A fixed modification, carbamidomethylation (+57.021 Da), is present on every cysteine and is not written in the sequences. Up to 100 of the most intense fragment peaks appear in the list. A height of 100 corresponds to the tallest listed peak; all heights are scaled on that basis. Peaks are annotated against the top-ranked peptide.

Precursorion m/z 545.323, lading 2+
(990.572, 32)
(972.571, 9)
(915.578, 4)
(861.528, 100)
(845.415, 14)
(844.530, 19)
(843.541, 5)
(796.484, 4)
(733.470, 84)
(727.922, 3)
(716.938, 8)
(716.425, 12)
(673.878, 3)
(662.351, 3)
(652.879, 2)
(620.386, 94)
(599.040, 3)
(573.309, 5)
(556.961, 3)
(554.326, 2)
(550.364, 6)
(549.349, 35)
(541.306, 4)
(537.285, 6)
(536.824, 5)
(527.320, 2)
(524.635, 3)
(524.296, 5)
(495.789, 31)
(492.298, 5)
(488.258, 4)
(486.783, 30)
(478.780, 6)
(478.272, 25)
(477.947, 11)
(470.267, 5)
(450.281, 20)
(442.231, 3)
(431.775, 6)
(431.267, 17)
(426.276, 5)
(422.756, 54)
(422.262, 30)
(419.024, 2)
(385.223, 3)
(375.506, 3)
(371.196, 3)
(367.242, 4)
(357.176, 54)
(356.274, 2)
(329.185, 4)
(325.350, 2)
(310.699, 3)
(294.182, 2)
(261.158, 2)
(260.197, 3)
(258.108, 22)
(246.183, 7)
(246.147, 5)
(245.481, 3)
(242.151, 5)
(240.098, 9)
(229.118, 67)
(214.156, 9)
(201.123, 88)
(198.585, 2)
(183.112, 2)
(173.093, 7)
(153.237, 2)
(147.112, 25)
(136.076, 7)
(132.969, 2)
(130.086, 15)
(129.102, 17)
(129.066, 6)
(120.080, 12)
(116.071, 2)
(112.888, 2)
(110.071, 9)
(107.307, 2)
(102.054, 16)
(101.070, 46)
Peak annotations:
ion	m/z
y1 +K	147.112
y2 +F	294.182
y3 +R	450.281
y4 +V	549.349
y5 +A	620.386
y5++	310.699
y6 +L	733.470
y6++	367.242
y7 +Q	861.528
y7++	431.267
y8 +E	990.572
y8++	495.789
b2 +VE	229.118
b3 +Q	357.176
y1-H2O	129.102
y1-NH3	130.086
y7-NH3++	422.756
y8-H2O++	486.783
a2	201.123
a3	329.185
internal-QL-CO	214.156
internal-EQ-H2O	240.098
internal-QL	242.151
internal-EQ	258.108
internal-EQLA	442.231
Imm-Q	101.070
Imm-E	102.054
Imm-F	120.080
Candidate peptides:
1. VEQLAVRFK (secure, 99%)
PTMs: none; Elemental formula: C50H84N14O13; Monoisotopic mass: 1088.6342 Da; Protein match: E3 SUMO-protein ligase RanBP2 (RANBP2, P49792); Location: 3017-3025; Precursor neutral mass: 1088.631 Da; Order not fixed by the main ion series: none

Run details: Organism of origin: Homo sapiens. The sample was digested using trypsin. Precursor fragmentation: HCD.